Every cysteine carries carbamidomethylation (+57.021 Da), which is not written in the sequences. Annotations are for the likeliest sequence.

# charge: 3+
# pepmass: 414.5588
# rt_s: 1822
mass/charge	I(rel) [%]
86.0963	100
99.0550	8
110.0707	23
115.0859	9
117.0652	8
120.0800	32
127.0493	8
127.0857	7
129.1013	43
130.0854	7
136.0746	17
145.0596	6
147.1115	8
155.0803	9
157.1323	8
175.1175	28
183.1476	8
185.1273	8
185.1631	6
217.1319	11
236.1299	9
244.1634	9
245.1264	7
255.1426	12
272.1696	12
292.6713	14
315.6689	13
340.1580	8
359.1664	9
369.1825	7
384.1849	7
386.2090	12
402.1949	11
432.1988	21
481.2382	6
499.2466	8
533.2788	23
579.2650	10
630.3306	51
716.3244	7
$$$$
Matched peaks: [(175.12, "y1"), (272.17, "y2"), (386.21, "y3"), (533.28, "y4"), (630.33, "y5"), (315.67, "y5++"), (402.19, "b4"), (499.25, "b5"), (255.14, "y2-NH3"), (369.18, "y3-NH3"), (384.18, "b4-H2O"), (481.24, "b5-H2O"), (145.06, "a2"), (217.13, "int PF-CO"), (245.13, "int PF"), (359.17, "int PFN"), (86.10, "imm L/I"), (120.08, "imm F")]
Interpretation: GDKTPLPFNPR, 99%
Modified residues: none | Calculated mass: 1240.6564 Da | Backbone bonds with an ion: 7 of 10 | Observed mass: 1240.655 Da | Order not fixed by the main ion series: G1-T4

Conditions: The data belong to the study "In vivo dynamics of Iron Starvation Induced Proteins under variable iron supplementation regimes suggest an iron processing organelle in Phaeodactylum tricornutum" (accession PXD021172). The origin of the sample is Phaeodactylum tricornutum. Enzymatic digestion was performed using trypsin. The spectra were recorded on Q Exactive Plus.